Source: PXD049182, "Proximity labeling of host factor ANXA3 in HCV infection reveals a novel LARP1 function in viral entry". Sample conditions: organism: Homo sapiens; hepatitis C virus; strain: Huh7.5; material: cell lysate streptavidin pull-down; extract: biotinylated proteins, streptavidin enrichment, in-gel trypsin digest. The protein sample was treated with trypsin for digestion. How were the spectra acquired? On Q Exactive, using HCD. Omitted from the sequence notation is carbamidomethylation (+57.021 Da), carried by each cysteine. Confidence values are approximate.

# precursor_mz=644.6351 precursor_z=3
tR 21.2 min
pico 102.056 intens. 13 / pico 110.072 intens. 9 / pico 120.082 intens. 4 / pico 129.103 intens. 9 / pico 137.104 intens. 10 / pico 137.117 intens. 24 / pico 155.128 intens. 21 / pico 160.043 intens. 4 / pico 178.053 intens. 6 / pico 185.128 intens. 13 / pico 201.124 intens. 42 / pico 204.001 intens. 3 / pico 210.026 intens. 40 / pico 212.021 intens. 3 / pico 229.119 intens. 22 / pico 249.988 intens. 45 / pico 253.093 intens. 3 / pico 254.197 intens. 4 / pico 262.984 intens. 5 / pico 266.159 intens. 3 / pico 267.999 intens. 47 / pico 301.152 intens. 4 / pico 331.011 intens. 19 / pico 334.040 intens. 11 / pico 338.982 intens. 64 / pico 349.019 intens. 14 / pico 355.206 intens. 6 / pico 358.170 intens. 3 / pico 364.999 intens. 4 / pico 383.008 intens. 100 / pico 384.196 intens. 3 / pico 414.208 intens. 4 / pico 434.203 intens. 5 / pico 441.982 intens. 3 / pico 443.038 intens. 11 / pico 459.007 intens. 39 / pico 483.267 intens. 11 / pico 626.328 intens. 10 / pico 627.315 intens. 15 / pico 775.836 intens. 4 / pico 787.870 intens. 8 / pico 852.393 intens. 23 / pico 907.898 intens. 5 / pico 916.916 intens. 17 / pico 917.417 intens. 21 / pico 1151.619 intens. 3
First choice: VEEEEER(+10)CQHLQAEK(+8), 0.90
Chemical formula: C65[13C]12H124N18[15N]6O31S; Theoretical neutral mass: 1930.8810 Da; Error: +1.3 ppm; Share of listed intensity explained: 30%; Backbone bonds with an ion: 6 of 14; Order not shown by the fragments: E4-L11, A13-E14
Ion assignments: 102.056 imm(E), 110.072 imm(H), 137.117 y1-H2O, 155.128 y1, 201.124 a2, 229.119 b2, 266.159 y2-H2O, 355.206 y3, 483.267 y4, 787.870 y12^2+, 852.393 y13^2+, 907.898 y14-H2O^2+, 916.916 y14^2+, 917.417 y14^2+ isotope